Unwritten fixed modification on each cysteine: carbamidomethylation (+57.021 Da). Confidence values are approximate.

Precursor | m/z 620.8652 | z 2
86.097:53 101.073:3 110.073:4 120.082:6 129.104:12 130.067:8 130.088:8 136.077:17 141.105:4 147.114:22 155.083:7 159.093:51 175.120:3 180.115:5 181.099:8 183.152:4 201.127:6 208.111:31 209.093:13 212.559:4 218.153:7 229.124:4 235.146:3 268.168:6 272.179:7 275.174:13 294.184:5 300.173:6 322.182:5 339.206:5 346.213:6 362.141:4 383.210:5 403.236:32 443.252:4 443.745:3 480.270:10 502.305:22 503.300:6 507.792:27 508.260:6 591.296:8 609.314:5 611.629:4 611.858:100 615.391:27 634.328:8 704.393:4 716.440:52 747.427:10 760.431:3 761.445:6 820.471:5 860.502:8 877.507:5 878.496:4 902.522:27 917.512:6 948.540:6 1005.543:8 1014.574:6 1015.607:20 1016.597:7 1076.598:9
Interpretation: QPIWTLVGAGAK [secure, 99%]
Mods: none
Formula: C58H93N15O15
Mass error: +14.7 ppm
Intensity explained: 72%
Bonds covered: 10 of 11
Source protein: Sulfide:quinone oxidoreductase, mitochondrial (SQOR, Q9Y6N5)
Protein's organism: Homo sapiens
Measured neutral mass: 1239.716 Da
Specificity: one end was not made by the enzyme
Fragment annotation: imm(L/I) = 86.097 | a1 = 101.073 | y1-H2O = 129.104 | y1-NH3 = 130.088 | y1 = 147.114 | imm(W) = 159.093 | y2-NH3 = 201.127 | b2-H2O = 208.111 | b2-NH3 = 209.093 | y2 = 218.153 | IW-CO internal = 272.179 | y3 = 275.174 | IW internal = 300.173 | b3-NH3 = 322.182 | b3 = 339.206 | y4 = 346.213 | y5 = 403.236 | y9-NH3(2+) = 443.252 | y6 = 502.305 | b4-NH3 = 508.260 | b5-NH3 = 609.314 | parent-H2O(2+) = 611.858 | y7 = 615.391 | y8 = 716.440 | b8-H2O = 877.507 | b8-NH3 = 878.496 | y9 = 902.522 | b9-H2O = 948.540 | y10 = 1015.607 | b11-H2O = 1076.598

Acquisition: The material is from Homo sapiens. Sample details: strain: HK-2; material: cells. Cleavage enzyme: trypsin. Fragment spectra were generated by HCD and measured on Q Exactive.